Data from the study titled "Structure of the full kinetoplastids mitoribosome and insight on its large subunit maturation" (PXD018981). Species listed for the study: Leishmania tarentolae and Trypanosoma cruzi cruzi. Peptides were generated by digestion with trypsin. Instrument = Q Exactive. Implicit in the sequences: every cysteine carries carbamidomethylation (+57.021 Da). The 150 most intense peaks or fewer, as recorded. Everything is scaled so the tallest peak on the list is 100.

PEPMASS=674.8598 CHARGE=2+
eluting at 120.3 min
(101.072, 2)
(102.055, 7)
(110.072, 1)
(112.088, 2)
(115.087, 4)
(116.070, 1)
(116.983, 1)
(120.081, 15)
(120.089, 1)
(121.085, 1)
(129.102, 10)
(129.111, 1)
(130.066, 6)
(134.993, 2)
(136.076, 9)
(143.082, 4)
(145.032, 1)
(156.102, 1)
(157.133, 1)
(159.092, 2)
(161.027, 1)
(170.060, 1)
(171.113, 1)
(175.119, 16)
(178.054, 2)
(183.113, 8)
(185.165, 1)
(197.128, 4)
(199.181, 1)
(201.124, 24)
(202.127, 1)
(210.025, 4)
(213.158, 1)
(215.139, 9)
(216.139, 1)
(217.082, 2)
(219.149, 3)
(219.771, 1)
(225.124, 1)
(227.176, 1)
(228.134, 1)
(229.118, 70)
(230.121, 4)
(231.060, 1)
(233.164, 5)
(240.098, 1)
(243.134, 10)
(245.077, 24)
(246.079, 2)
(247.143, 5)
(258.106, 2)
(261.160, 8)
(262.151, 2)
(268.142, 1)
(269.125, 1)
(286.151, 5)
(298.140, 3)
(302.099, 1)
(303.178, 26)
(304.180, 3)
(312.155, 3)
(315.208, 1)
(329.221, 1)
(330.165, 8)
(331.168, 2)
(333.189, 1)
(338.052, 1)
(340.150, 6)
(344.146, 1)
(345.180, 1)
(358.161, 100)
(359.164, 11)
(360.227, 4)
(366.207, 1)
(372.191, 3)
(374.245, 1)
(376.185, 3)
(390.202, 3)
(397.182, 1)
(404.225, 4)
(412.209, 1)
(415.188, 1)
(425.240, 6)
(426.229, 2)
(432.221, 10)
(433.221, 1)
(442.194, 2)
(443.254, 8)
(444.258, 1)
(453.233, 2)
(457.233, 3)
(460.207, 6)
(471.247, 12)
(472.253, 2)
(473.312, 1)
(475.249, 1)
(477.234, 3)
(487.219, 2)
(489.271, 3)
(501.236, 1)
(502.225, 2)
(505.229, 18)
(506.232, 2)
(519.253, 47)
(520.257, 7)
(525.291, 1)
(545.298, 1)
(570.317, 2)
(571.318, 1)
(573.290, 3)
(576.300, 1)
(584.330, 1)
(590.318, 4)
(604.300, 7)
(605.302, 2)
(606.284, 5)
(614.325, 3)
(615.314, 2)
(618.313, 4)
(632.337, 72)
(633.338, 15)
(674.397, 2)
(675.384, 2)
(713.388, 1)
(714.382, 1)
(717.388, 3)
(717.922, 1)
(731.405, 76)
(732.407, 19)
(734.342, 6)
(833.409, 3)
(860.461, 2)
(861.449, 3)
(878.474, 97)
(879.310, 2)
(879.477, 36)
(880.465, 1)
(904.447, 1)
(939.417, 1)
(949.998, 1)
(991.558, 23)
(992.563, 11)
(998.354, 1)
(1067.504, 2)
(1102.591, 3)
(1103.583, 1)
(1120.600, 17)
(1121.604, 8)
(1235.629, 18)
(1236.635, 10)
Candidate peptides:
  IDELFVLSEQR | 99%
Chemical formula: C60H97N15O20 | Mass error: +1.2 ppm | Matched intensity: 84% | Bond coverage: 10 of 10 | Observed mass: 1347.705 Da | Order not shown by the fragments: none
Assignments: 101.07 -> immonium Q, 102.06 -> immonium E, 112.09 -> immonium R-NH3, 120.08 -> immonium F, 121.09 -> immonium F 13C, 175.12 -> y(1), 185.17 -> VL-CO internal, 201.12 -> a(2), 202.13 -> a(2) 13C, 213.16 -> VL internal, 215.14 -> EL-CO internal, 217.08 -> SE internal, 219.15 -> FV-CO internal, 225.12 -> EL-H2O internal, 229.12 -> b(2), 230.12 -> b(2) 13C, 233.16 -> LF-CO internal, 243.13 -> EL internal, 245.08 -> DE internal, 246.08 -> DE internal 13C, 247.14 -> FV internal, 261.16 -> LF internal, 286.15 -> y(2)-NH3, 303.18 -> y(2), 304.18 -> y(2) 13C, 330.17 -> a(3), 331.17 -> a(3) 13C, 340.15 -> b(3)-H2O, 358.16 -> b(3), 359.16 -> b(3) 13C, 360.23 -> LFV internal, 366.21 -> y(6)²⁺, 372.19 -> ELF-H2O internal, 390.20 -> ELF internal, 432.22 -> y(3), 433.22 -> y(3) 13C, 443.25 -> a(4), 444.26 -> a(4) 13C, 453.23 -> b(4)-H2O, 471.25 -> b(4), 472.25 -> b(4) 13C, 473.31 -> LFVL internal, 489.27 -> ELFV internal, 502.23 -> y(4)-NH3, 505.23 -> DELF internal, 506.23 -> DELF internal 13C, 519.25 -> y(4), 520.26 -> y(4) 13C, 590.32 -> a(5), 614.33 -> y(5)-H2O, 615.31 -> y(5)-NH3, 618.31 -> b(5), 632.34 -> y(5), 633.34 -> y(5) 13C, 713.39 -> y(6)-H2O, 714.38 -> y(6)-NH3, 717.39 -> b(6), 731.41 -> y(6), 732.41 -> y(6) 13C, 860.46 -> y(7)-H2O, 861.45 -> y(7)-NH3, 878.47 -> y(7), 879.48 -> y(7) 13C, 991.56 -> y(8), 992.56 -> y(8) 13C, 1102.59 -> y(9)-H2O, 1120.60 -> y(9), 1121.60 -> y(9) 13C, 1235.63 -> y(10), 1236.64 -> y(10) 13C